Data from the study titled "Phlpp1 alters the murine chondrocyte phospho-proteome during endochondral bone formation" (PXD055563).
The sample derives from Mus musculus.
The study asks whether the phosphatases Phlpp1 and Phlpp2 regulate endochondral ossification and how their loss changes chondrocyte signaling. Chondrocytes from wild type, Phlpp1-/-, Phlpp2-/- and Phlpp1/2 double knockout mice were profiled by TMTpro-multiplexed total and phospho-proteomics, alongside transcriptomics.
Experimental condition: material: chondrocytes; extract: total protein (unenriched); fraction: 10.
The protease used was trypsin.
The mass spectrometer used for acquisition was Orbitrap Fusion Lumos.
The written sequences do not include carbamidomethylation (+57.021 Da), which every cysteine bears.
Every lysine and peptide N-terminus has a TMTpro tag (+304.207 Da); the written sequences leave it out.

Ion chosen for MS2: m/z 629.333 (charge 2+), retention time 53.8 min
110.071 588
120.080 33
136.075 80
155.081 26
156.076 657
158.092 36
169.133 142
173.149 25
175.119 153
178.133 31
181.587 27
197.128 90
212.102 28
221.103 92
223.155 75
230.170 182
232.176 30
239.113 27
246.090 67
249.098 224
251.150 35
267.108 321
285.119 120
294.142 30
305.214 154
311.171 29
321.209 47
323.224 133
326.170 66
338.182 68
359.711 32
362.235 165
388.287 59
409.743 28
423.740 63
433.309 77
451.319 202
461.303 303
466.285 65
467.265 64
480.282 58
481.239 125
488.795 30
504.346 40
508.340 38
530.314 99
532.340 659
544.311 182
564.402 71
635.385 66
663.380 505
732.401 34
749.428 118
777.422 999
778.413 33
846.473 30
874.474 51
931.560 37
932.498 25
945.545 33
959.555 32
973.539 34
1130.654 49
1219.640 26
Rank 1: GVAMNPVEH
Reliability: firm, 99%
Modifications: only the fixed ones
Elemental formula: C48[13C]7H89N13[15N]2O16S
Matched intensity: 68%
Bonds covered: 8 of 8
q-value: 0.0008
Source protein: Large ribosomal subunit protein uL2 (Rpl8, P62918)
Location: 201-209
Observed mass: 1256.651 Da
Peptide ends: one end was not made by the enzyme
Identified fragments:
110.071 588 imm H
120.080 33 n/a
136.075 80 n/a
155.081 26 n/a
156.076 657 y1
158.092 36 n/a
169.133 142 int PV-CO
173.149 25 n/a
175.119 153 n/a
178.133 31 n/a
181.587 27 n/a
197.128 90 int PV
212.102 28 int NP
221.103 92 n/a
223.155 75 n/a
230.170 182 n/a
232.176 30 n/a
239.113 27 n/a
246.090 67 int MN
249.098 224 n/a
251.150 35 n/a
267.108 321 y2-H2O
285.119 120 y2
294.142 30 n/a
305.214 154 cleaved tag
311.171 29 int NPV
321.209 47 n/a
323.224 133 n/a
326.170 66 int PVE
338.182 68 n/a
359.711 32 n/a
362.235 165 b1
388.287 59 n/a
409.743 28 n/a
423.740 63 n/a
433.309 77 a2
451.319 202 n/a
461.303 303 b2
466.285 65 n/a
467.265 64 n/a
480.282 58 n/a
481.239 125 y4
488.795 30 n/a
504.346 40 a3
508.340 38 n/a
530.314 99 n/a
532.340 659 b3
544.311 182 n/a
564.402 71 n/a
635.385 66 a4
663.380 505 b4
732.401 34 n/a
749.428 118 a5
777.422 999 b5
778.413 33 n/a
846.473 30 n/a
874.474 51 b6
931.560 37 n/a
932.498 25 n/a
945.545 33 a7
959.555 32 n/a
973.539 34 b7
1130.654 49 n/a
1219.640 26 n/a